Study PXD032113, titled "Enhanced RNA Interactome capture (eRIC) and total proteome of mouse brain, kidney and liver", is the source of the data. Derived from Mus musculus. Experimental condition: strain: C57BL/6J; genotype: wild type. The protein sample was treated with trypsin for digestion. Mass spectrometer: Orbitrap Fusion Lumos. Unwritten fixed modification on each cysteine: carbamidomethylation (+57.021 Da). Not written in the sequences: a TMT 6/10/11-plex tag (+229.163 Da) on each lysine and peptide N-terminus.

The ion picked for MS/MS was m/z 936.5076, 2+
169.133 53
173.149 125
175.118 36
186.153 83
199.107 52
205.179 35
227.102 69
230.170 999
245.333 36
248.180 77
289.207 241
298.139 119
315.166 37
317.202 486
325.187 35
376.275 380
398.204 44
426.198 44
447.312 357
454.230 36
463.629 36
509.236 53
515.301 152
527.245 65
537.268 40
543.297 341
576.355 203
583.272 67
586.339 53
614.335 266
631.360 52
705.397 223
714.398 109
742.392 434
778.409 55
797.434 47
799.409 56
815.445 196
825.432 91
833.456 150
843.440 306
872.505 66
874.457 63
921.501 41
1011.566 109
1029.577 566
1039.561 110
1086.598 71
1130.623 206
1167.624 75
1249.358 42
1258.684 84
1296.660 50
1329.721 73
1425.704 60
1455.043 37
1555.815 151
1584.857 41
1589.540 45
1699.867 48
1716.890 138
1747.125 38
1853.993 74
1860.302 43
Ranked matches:
1. SPEAQTPVQEEAK, 99%
Modified residues: only the fixed ones
Theoretical neutral mass: 1871.0042 Da
Precursor mass error: -1.9 ppm
Share of listed intensity explained: 81%
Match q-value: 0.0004
Source protein: Neurofilament heavy polypeptide (Nefh, P19246)
Species: Mus musculus
Precursor neutral mass: 1871.001 Da
Residues the ladder does not order: P2-E3, P7-V8
What each peak is: y1 (376.275); y2 (447.312); y3 (576.355); y4 (705.397); y5 (833.456); y7 (1029.577); y8 (1130.623); y9 (1258.684); y10 (1329.721); y12 (1555.815); y12 2+ (778.409); b1 (317.202); b3 (543.297); b4 (614.335); b5 (742.392); b6 (843.440); b8 (1039.561); b9 (1167.624); b10 (1296.660); b11 (1425.704); y5-H2O (815.445); y7-H2O (1011.566); b6-H2O (825.432); a1 (289.207); a4 (586.339); a5 (714.398); internal TP (199.107); internal PE (227.102); internal PEA (298.139); internal PVQ (325.187); internal AQTP (398.204); internal PEAQ (426.198); internal PVQE (454.230); internal PEAQT (527.245); internal PVQEE (583.272); cleaved tag (230.170)